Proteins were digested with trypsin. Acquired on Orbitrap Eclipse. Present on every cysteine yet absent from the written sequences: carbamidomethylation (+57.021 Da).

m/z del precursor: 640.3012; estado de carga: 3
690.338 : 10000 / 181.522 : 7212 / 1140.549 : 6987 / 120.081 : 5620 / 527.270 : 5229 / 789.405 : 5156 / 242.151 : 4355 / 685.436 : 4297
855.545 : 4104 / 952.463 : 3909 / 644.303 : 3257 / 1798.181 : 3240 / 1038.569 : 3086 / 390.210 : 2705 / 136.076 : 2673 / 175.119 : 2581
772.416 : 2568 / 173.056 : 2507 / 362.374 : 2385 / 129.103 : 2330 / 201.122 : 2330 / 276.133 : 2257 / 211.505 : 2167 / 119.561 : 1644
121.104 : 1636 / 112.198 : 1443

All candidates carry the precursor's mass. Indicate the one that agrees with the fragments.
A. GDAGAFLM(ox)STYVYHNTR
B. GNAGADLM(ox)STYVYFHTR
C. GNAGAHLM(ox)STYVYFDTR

A
A count of matched b and y ions gives 9 for A, 1 for B and 1 for C.

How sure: 90%
Annotation: 120.08: immonium F | 136.08: immonium Y | 173.06: b2 | 175.12: y1 | 276.13: internal GAF | 390.21: y3 | 527.27: y4 | 644.30: y10²⁺ | 690.34: y5 | 789.41: y6 | 952.46: y7 | 1140.55: y9